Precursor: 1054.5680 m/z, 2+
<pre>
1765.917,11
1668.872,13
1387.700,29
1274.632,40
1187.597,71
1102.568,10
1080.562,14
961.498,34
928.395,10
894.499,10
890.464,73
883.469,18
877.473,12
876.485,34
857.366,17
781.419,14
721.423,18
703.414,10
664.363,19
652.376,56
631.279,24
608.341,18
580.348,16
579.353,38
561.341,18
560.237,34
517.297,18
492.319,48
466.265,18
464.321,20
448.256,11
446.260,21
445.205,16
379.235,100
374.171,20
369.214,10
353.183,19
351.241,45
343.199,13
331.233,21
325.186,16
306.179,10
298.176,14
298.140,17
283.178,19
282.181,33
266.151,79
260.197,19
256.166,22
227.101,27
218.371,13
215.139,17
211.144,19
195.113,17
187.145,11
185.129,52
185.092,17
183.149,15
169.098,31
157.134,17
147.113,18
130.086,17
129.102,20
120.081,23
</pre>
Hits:
  LAASPPAILSPEAPEFADALK	very high, 99%
Chemical formula: C97H154N22O30; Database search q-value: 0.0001; Specificity: one end was not made by the enzyme; Residues the ladder does not order: L1-A2, P6-A7, P11-E12, P14-E15
Explained peaks: imm. F (120.081), y1-H2O (129.102), y1-NH3 (130.086), y1 (147.113), a2 (157.134), b2 (185.129), b3 (256.166), y2 (260.197), internal PPA (266.151), internal PAI (282.181), internal PEA (298.140), internal LSP (298.176), b4-H2O (325.186), y3 (331.233), b4 (343.199), internal ASPP (353.183), internal PEF (374.171), internal PPAI (379.235), internal APEF (445.205), y4 (446.260), internal PPAIL (492.319), y5 (517.297), internal PEFAD (560.237), internal PPAILS (579.353), a7 (580.348), b7 (608.341), y6 (664.363), b8-H2O (703.414), b8 (721.423), y17++ (883.469), y8 (890.464), y9 (961.498), y11 (1187.597), y12 (1274.632), y13 (1387.700), y16 (1668.872), y17 (1765.917)

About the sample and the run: Experimental condition: material: conidial surface peptides (trypsin shaving); medium: potato dextrose agar. Protein digestion was performed with trypsin. Run on Q Exactive HF.